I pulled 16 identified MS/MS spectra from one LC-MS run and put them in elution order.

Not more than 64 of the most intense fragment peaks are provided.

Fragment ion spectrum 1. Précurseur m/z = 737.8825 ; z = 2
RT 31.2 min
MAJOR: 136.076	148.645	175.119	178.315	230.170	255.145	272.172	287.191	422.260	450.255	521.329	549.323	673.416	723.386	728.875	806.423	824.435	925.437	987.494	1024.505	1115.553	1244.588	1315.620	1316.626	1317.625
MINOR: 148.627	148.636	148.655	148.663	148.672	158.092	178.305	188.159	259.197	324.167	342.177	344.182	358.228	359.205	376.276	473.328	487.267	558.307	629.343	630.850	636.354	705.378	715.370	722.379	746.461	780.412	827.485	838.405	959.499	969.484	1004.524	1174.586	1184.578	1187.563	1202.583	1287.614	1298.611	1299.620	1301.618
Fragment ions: 175.119 = y1 +R, 272.172 = y2 +P, 359.205 = y3 +S, 487.267 = y4 +Q, 838.405 = y7 +STY, 925.437 = y8 +S, 1024.505 = y9 +V, 1187.563 = y10 +Y, 287.191 = b1 +(tmt)-G, 450.255 = b2 +Y, 549.323 = b3 +V, 636.354 = b4 +S, 723.386 = b5 +S, 824.435 = b6 +T, 987.494 = b7 +Y, 1115.553 = b8 +Q, 1202.583 = b9 +S, 158.092 = y1-NH3, 255.145 = y2-NH3, 342.177 = y3-NH3, 705.378 = b5-H2O, 806.423 = b6-H2O, 969.484 = b7-H2O, 1184.578 = b9-H2O, 259.197 = a1, 422.260 = a2, 521.329 = a3, 959.499 = a7, 1174.586 = a9, 136.076 = Y immonium, 230.170 = intact tag
Top candidate: (tmt)-GYVSSTYQSPR isolated at M+1 (prob. 0.99)
Explained intensity: 55% | Cleavages seen: 10 of 10 | Order not shown by the fragments: none

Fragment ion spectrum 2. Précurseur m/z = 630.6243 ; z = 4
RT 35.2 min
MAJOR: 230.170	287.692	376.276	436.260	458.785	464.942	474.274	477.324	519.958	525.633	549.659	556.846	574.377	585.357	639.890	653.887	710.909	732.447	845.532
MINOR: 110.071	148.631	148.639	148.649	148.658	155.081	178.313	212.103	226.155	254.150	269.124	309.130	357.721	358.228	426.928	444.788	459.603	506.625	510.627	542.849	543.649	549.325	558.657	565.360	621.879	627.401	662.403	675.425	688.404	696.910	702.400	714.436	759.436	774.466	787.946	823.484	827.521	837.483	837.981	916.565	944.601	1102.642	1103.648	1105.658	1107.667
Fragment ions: 376.276 = y1 +K(tmt), 477.324 = y2 +T, 574.377 = y3 +P, 287.692 = y3++, 675.425 = y4 +T, 732.447 = y5 +G, 845.532 = y6 +I, 944.601 = y7 +V, 916.565 = b4, 458.785 = b4++, 556.846 = b6++ +PV, 585.357 = b7++ +G, 653.887 = b8++ +H, 436.260 = b8+++, 710.909 = b9++ +N, 474.274 = b9+++, 759.436 = b10++ +P, 506.625 = b10+++, 787.946 = b11++ +G, 525.633 = b11+++, 837.483 = b12++ +V, 558.657 = b12+++, 714.436 = y5-H2O, 357.721 = y5-H2O++, 827.521 = y6-H2O, 702.400 = b9-NH3++, 155.081 = internal PG, 212.103 = internal NP, 254.150 = internal PVG, 269.124 = internal NPG, 309.130 = internal GHN, 110.071 = H immonium, 230.170 = intact tag, 837.981 = b12++ isotope
Top candidate: (tmt)-SNQK(tmt)PVGHNPGVIGTPTK(tmt) isolated at M+1 (prob. 0.99)
Explained intensity: 73% | Cleavages seen: 13 of 17 | Order not shown by the fragments: S1-K4, P5-V6

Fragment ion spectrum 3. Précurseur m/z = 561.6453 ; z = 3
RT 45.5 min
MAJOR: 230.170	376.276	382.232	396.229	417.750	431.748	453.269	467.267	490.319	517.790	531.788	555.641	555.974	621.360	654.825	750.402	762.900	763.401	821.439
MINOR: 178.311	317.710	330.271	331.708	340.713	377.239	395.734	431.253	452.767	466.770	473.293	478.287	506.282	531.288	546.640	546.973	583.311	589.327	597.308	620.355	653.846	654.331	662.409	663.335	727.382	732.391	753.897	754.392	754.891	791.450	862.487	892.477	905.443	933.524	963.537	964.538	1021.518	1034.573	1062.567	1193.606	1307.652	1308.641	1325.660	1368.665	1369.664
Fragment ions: 376.276 = y1 +K(tmt), 490.319 = y2 +N, 621.360 = y3 +M, 589.327 = y9++, 506.282 = b2 +(tmt)-EF, 1062.567 = b8, 1193.606 = b9 +M, 1307.652 = b10 +N, 473.293 = y2-NH3, 478.287 = a2, 1034.573 = a8, 555.641 = parent-H2O+++, 555.974 = parent-NH3+++, 230.170 = intact tag
Top candidate: (tmt)-EFALSN(deam)GLMNK(tmt) (prob. 0.95)
Explained intensity: 27% | Cleavages seen: 4 of 10 | Order not shown by the fragments: E1-F2, A3-L8

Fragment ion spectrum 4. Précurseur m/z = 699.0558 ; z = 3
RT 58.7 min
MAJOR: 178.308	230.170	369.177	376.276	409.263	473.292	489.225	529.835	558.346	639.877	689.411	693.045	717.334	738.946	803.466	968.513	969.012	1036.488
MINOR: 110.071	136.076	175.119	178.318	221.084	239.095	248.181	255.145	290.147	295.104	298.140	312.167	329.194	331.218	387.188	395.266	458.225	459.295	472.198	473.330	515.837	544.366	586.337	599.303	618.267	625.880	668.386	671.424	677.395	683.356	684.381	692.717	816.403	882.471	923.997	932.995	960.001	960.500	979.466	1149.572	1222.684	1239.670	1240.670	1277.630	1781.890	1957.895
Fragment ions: 175.119 = y1 +R, 329.194 = y3 +GP, 489.225 = y4 +C(cam), 618.267 = y5 +E, 717.334 = y6 +V, 816.403 = y7 +V, 979.466 = y8 +Y, 1036.488 = y9 +G, 1149.572 = y10 +L, 1277.630 = y11 +Q, 882.471 = y13++ +K(tmt)E, 331.218 = b1 +(tmt)-T, 409.263 = b3++ +K(tmt)E, 473.292 = b4++ +Q, 529.835 = b5++ +L, 558.346 = b6++ +G, 639.877 = b7++ +Y, 689.411 = b8++ +V, 738.946 = b9++ +V, 803.466 = b10++ +E, 255.145 = y2-NH3, 312.167 = y3-NH3, 472.198 = y4-NH3, 692.717 = parent-H2O+++, 693.045 = parent-NH3+++, 136.076 = Y immonium, 230.170 = intact tag
Top candidate: (tmt)-TK(tmt)EQLGYVVEC(cam)GPR isolated at M+1 (prob. 0.99)
Explained intensity: 51% | Cleavages seen: 11 of 13 | Order not shown by the fragments: K2-E3, G12-P13

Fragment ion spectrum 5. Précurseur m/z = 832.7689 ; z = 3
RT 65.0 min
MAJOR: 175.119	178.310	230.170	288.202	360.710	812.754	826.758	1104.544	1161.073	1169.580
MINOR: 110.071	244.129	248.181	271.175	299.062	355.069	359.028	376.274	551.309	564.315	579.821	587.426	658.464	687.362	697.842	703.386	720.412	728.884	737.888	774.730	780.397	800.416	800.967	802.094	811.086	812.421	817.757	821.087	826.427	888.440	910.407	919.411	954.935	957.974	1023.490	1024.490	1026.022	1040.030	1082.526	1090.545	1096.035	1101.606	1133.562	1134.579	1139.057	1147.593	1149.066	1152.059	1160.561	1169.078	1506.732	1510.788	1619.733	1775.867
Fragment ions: 175.119 = y1 +R, 288.202 = y2 +L, 564.315 = y4 +FE, 720.412 = y5 +R, 360.710 = y5++, 697.842 = y11++, 919.411 = y15++, 954.935 = y16++ +A, 587.426 = b1 +(tmt)-K(tmt), 658.464 = b2 +A, 1101.606 = b6, 551.309 = b6++, 579.821 = b7++ +G, 687.362 = b9++ +TN, 737.888 = b10++ +T, 1775.867 = b12 +WD, 888.440 = b12++, 1040.030 = b14++ +RF, 1104.544 = b15++ +E, 271.175 = y2-NH3, 703.386 = y5-NH3, 910.407 = y15-H2O++, 728.884 = b10-H2O++, 957.974 = b13-NH3++, 1096.035 = b15-NH3++, 826.427 = parent-H2O+++, 826.758 = parent-NH3+++, 230.170 = intact tag
Top candidate: (tmt)-K(tmt)APC(cam)GEGTNTWDRFELR isolated at M+1 (prob. 0.99)
Explained intensity: 54% | Cleavages seen: 11 of 16 | Order not shown by the fragments: P3-E6, T8-N9, W11-D12

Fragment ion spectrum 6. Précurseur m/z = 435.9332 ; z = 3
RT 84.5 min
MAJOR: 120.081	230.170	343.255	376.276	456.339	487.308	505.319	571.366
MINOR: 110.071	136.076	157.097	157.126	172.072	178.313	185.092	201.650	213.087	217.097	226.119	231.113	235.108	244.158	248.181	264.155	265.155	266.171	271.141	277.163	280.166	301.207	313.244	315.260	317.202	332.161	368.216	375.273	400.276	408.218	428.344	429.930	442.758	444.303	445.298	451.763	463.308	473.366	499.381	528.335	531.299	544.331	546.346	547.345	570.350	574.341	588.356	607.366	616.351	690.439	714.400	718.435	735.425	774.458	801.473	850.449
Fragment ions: 376.276 = y1 +K(tmt), 505.319 = y2 +E, 588.356 = y3 +T(-h2o), 735.425 = y4 +F, 368.216 = y4++, 850.449 = y5 +D, 343.255 = b1 +(tmt)-L, 456.339 = b2 +L, 571.366 = b3 +D, 718.435 = b4 +F, 801.473 = b5 +T(-h2o), 487.308 = y2-H2O, 244.158 = y2-H2O++, 570.350 = y3-H2O, 315.260 = a1, 428.344 = a2, 690.439 = a4, 429.930 = parent-H2O+++, 185.092 = internal T(-h2o)E-CO, 213.087 = internal T(-h2o)E, 231.113 = internal FT(-h2o), 120.081 = F immonium, 230.170 = intact tag
Top candidate: (tmt)-LLDFT(-h2o)EK(tmt) (prob. 0.85)
Explained intensity: 67% | Cleavages seen: 6 of 6 | Order not shown by the fragments: none

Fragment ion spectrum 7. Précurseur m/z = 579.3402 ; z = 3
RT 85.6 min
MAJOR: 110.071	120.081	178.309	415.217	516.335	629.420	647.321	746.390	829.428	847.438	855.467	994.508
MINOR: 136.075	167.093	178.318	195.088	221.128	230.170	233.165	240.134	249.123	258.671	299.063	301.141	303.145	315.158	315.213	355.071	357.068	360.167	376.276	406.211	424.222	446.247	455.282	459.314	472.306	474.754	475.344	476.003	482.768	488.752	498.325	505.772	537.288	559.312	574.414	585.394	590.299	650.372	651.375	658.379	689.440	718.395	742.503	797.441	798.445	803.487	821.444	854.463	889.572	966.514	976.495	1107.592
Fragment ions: 376.276 = y1 +K(tmt), 459.314 = y2 +T(-h2o), 516.335 = y3 +G, 258.671 = y3++, 629.420 = y4 +L, 315.213 = y4++, 742.503 = y5 +L, 889.572 = y6 +F, 446.247 = b2 +(tmt)-SE, 590.299 = b4 +GS, 647.321 = b5 +G, 746.390 = b6 +V, 847.438 = b7 +T, 994.508 = b8 +F, 1107.592 = b9 +L, 498.325 = y3-H2O, 829.428 = b7-H2O, 976.495 = b8-H2O, 718.395 = a6, 966.514 = a8, 221.128 = internal TF-CO, 249.123 = internal TF, 120.081 = F immonium, 230.170 = intact tag
Top candidate: (tmt)-SEGSGVTFLLGT(-h2o)K(tmt) (prob. 0.90)
Explained intensity: 59% | Cleavages seen: 10 of 12 | Order not shown by the fragments: S1-E2, G3-S4

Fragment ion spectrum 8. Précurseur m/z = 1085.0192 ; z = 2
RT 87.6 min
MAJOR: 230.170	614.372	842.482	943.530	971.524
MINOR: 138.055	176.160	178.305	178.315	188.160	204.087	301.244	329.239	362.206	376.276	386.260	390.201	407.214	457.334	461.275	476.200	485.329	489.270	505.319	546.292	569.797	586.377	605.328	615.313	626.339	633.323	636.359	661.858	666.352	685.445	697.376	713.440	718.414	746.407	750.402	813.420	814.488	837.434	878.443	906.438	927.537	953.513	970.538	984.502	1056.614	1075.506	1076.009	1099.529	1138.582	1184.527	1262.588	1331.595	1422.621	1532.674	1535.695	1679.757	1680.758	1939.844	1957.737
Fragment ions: 376.276 = y1 +K(tmt), 505.319 = y2 +E, 636.359 = y3 +M, 750.402 = y4 +N, 837.434 = y5 +S, 984.502 = y6 +F, 1099.529 = y7 +D, 1262.588 = y8 +Y, 1422.621 = y9 +C(cam), 1535.695 = y10 +L, 1679.757 = y12 +GS, 390.201 = b1 +(tmt)-C(cam), 489.270 = b2 +V, 546.292 = b3 +G, 633.323 = b4 +S, 746.407 = b5 +L, 906.438 = b6 +C(cam), 1184.527 = b8 +YD, 1331.595 = b9 +F, 1532.674 = b11 +SN, 615.313 = b4-H2O, 362.206 = a1, 461.275 = a2, 605.328 = a4, 718.414 = a5, 878.443 = a6, 1075.506 = parent-H2O++, 1076.009 = parent-NH3++, 230.170 = intact tag, 1680.758 = y12 isotope
Top candidate: (tmt)-C(cam)VGSLC(cam)YDFSNMEK(tmt) isolated at M+1 (prob. 0.99)
Explained intensity: 31% | Cleavages seen: 13 of 13 | Order not shown by the fragments: none

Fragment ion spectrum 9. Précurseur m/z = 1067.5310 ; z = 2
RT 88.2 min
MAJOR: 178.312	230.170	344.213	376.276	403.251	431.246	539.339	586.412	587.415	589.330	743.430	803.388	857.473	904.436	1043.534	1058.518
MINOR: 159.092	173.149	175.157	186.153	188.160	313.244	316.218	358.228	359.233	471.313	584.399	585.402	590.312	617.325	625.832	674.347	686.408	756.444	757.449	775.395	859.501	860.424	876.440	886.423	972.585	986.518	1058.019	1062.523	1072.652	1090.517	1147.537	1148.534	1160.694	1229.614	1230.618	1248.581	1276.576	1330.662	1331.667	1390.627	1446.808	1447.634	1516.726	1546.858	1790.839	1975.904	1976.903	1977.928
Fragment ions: 376.276 = y1 +K(tmt), 539.339 = y2 +Y, 686.408 = y3 +F, 743.430 = y4 +G, 857.473 = y5 +N, 986.518 = y6 +E, 1043.534 = y7 +G, 1229.614 = y8 +W, 1330.662 = y9 +T, 1516.726 = y11 +GE, 344.213 = b1 +(tmt)-N, 431.246 = b2 +S, 617.325 = b3 +W, 674.347 = b4 +G, 803.388 = b5 +E, 904.436 = b6 +T, 1090.517 = b7 +W, 1147.537 = b8 +G, 1276.576 = b9 +E, 1390.627 = b10 +N, 1447.634 = b11 +G, 886.423 = b6-H2O, 316.218 = a1, 403.251 = a2, 589.330 = a3, 775.395 = a5, 876.440 = a6, 1062.523 = a7, 1248.581 = a9, 1058.019 = parent-H2O++, 1058.518 = parent-NH3++, 159.092 = W immonium, 230.170 = intact tag, 1148.534 = b8 isotope, 1230.618 = y8 isotope, 1331.667 = y9 isotope
Top candidate: (tmt)-NSWGETWGENGFYK(tmt) isolated at M+1 (prob. 0.99)
Explained intensity: 67% | Cleavages seen: 13 of 13 | Order not shown by the fragments: none

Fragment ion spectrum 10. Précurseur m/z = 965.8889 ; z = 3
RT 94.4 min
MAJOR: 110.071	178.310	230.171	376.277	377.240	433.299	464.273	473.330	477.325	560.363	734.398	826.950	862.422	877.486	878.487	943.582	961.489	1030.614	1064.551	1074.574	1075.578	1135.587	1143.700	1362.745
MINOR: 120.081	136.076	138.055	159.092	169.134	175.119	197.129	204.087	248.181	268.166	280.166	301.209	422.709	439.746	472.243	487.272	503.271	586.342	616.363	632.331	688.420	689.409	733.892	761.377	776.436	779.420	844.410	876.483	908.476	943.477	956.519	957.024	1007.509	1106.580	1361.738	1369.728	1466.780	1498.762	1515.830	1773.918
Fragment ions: 376.277 = y1 +K(tmt), 477.325 = y2 +T, 943.582 = y8, 1030.614 = y9 +S, 1143.700 = y10 +I, 503.271 = b3 +(tmt)-TGD, 779.420 = b5 +LY, 878.487 = b6 +V, 1064.551 = b8 +AD, 1135.587 = b9 +A, 1515.830 = b13, 826.950 = b14++ +H, 876.483 = b15++ +V, 268.166 = internal PLG, 110.071 = H immonium, 136.076 = Y immonium, 230.171 = intact tag
Top candidate: (tmt)-TGDLYVADAPLGLHVISPAGGLATK(tmt) isolated at M+1 (prob. 0.99)
Explained intensity: 35% | Cleavages seen: 12 of 24 | Order not shown by the fragments: T1-D3, L4-Y5, A7-D8, P10-L13, P18-A23

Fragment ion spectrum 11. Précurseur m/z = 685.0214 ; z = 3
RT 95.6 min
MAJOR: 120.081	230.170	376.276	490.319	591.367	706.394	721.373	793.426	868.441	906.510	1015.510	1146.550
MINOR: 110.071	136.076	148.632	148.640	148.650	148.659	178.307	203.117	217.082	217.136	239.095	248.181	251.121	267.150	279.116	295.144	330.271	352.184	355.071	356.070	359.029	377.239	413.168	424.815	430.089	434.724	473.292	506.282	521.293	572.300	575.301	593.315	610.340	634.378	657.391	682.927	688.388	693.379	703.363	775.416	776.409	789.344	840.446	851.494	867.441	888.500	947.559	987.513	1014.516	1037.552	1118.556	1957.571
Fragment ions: 376.276 = y1 +K(tmt), 490.319 = y2 +N, 591.367 = y3 +T, 706.394 = y4 +D, 793.426 = y5 +S, 906.510 = y6 +I, 1037.552 = y7 +M, 377.239 = b1 +(tmt)-F, 506.282 = b2 +E, 593.315 = b3 +S, 721.373 = b4 +Q, 868.441 = b5 +F, 1015.510 = b6 +F, 1146.550 = b7 +M, 473.292 = y2-NH3, 688.388 = y4-H2O, 775.416 = y5-H2O, 888.500 = y6-H2O, 575.301 = b3-H2O, 703.363 = b4-H2O, 693.379 = a4, 840.446 = a5, 987.513 = a6, 1118.556 = a7, 217.082 = internal ES, 251.121 = internal FM-CO, 267.150 = internal FF-CO, 279.116 = internal FM, 295.144 = internal FF, 120.081 = F immonium, 230.170 = intact tag
Top candidate: (tmt)-FESQFFMISDTNK(tmt) isolated at M+1 (prob. 0.99)
Explained intensity: 83% | Cleavages seen: 12 of 12 | Order not shown by the fragments: none

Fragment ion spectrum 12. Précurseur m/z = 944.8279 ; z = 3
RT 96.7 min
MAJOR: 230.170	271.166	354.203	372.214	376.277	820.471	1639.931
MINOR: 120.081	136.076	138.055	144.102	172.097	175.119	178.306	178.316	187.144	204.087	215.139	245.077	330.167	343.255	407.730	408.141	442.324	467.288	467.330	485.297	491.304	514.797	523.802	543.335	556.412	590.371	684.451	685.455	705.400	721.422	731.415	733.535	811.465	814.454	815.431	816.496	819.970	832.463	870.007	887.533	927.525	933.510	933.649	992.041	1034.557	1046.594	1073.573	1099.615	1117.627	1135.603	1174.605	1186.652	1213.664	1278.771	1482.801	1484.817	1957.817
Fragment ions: 376.277 = y1 +K(tmt), 491.304 = y2 +D, 590.371 = y3 +V, 705.400 = y4 +D, 933.510 = y6 +LD, 1034.557 = y7 +T, 1135.603 = y8 +T, 543.335 = b3 +(tmt)-VVD, 731.415 = b5 +ST, 832.463 = b6 +T, 1046.594 = b8 +IT, 1117.627 = b9 +A, 814.454 = b6-H2O, 1099.615 = b9-H2O, 1186.652 = b10-H2O, 330.167 = internal TLD, 120.081 = F immonium, 230.170 = intact tag
Top candidate: (tmt)-VVDSTTITASFDETTTLDDVDK(tmt) isolated at M+1 (prob. 0.90)
Explained intensity: 26% | Cleavages seen: 12 of 21 | Order not shown by the fragments: V1-D3, S4-T5, I7-T8, S10-T14, L17-D18

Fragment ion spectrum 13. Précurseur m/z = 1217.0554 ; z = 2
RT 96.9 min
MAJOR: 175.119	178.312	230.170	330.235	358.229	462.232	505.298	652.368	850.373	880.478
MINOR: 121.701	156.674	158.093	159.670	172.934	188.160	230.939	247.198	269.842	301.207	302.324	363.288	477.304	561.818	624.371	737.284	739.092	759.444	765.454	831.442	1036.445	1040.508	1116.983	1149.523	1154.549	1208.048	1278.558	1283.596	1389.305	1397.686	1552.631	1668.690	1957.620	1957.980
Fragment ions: 175.119 = y1 +R, 462.232 = y4 +SAE, 737.284 = y6 +C(cam)D, 850.373 = y7 +L, 1036.445 = y9 +AD, 1149.523 = y10 +I, 1278.558 = y11 +E, 1552.631 = y13 +C(cam)N, 358.229 = b1 +(tmt)-Q, 505.298 = b2 +F, 652.368 = b3 +F, 765.454 = b4 +L, 880.478 = b5 +D, 1040.508 = b6 +C(cam), 1154.549 = b7 +N, 1283.596 = b8 +E, 158.093 = y1-NH3, 330.235 = a1, 477.304 = a2, 624.371 = a3, 1208.048 = parent-NH3++, 230.170 = intact tag
Top candidate: (tmt)-QFFLDC(cam)NEIADLC(cam)DSAER isolated at M+1 (prob. 0.99)
Explained intensity: 65% | Cleavages seen: 13 of 17 | Order not shown by the fragments: A10-D11, C13-D14, S15-E17

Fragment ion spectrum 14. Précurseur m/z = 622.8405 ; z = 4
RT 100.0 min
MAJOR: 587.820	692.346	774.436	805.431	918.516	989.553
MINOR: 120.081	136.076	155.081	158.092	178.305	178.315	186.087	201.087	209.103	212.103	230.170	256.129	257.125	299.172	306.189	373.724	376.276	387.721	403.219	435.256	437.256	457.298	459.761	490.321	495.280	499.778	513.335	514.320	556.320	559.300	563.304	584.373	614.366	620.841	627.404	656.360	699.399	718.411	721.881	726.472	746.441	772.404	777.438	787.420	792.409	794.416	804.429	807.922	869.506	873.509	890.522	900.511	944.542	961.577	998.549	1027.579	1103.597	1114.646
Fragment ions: 376.276 = y1 +K(tmt), 513.335 = y2 +H, 584.373 = y3 +A, 699.399 = y4 +D, 869.506 = y6 +GL, 435.256 = y6++, 998.549 = y7 +E, 499.778 = y7++, 556.320 = y8++ +I, 620.841 = y9++ +E, 656.360 = y10++ +A, 721.881 = y11++ +M, 772.404 = y12++ +T, 807.922 = y13++ +A, 457.298 = b2 +(tmt)-NL, 514.320 = b3 +G, 774.436 = b5 +PY, 873.509 = b6 +V, 944.542 = b7 +A, 1027.579 = b8-H2O, 746.441 = a5, 136.076 = Y immonium, 230.170 = intact tag
Top candidate: (tmt)-NLGPYVATMAEIEGLDAHK(tmt) isolated at M+1 (prob. 0.99)
Explained intensity: 27% | Cleavages seen: 15 of 18 | Order not shown by the fragments: N1-L2, P4-Y5, G14-L15

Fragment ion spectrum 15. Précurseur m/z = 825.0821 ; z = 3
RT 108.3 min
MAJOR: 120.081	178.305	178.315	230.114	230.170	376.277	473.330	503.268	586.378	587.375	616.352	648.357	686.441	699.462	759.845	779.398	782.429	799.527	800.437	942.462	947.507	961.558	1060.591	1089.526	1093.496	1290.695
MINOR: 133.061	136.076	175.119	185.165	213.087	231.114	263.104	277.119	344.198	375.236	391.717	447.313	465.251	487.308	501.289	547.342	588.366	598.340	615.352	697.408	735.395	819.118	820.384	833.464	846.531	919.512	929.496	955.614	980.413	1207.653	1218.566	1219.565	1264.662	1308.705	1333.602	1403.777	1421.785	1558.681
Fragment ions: 175.119 = y1 +R, 375.236 = y3 +LS, 820.384 = y7, 980.413 = y8 +C(cam), 1093.496 = y9 +L, 487.308 = b3 +(tmt)-VSA, 586.378 = b4 +V, 699.462 = b5 +L, 846.531 = b6 +F, 961.558 = b7 +D, 120.081 = F immonium, 230.170 = intact tag
Top candidate: (tmt)-VSAVLFDM(ox)DGVLC(cam)NSEDLSR isolated at M+1 (prob. 0.90)
Explained intensity: 18% | Cleavages seen: 10 of 19 | Order not shown by the fragments: V1-A3, M8-V11, N14-D17, L18-S19

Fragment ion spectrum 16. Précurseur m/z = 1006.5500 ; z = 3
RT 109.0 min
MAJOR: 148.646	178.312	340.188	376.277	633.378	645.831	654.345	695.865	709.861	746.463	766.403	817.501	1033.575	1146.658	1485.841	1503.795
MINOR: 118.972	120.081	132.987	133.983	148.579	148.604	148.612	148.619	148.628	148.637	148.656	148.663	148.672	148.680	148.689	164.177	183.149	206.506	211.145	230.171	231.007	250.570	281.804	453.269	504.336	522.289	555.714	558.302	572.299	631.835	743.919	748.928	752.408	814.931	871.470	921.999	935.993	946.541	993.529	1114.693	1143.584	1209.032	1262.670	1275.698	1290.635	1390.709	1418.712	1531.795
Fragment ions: 376.277 = y1 +K(tmt), 504.336 = y2 +Q, 633.378 = y3 +E, 746.463 = y4 +L, 817.501 = y5 +A, 946.541 = y6 +E, 1033.575 = y7 +S, 1146.658 = y8 +I, 1275.698 = y9 +E, 1485.841 = y11 +PI, 1143.584 = b7, 572.299 = b7++, 645.831 = b8++ +F, 1418.712 = b9 +Q, 709.861 = b9++, 1531.795 = b10 +L, 766.403 = b10++, 814.931 = b11++ +P, 871.470 = b12++ +I, 935.993 = b13++ +E, 993.529 = y15-NH3++, 1503.795 = a10, 183.149 = internal LP-CO, 211.145 = internal LP, 340.188 = internal PIE, 453.269 = internal LPIE, 120.081 = F immonium, 230.171 = intact tag
Top candidate: (tmt)-QREELEEFQLPIEISEALEQK(tmt) isolated at M+1 (prob. 0.95)
Explained intensity: 60% | Cleavages seen: 14 of 20 | Protein match: Glutamine-dependent NAD(+) synthetase (At1g55090, Q9C723) | Residues: 133-153 | Protein's organism: Arabidopsis thaliana | Order not shown by the fragments: Q1-E7

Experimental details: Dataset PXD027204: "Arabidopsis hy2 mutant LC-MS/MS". Sample source (organism): Arabidopsis thaliana. Proteins were proteolysed with trypsin. How were the spectra acquired? On Orbitrap Fusion Lumos, using HCD.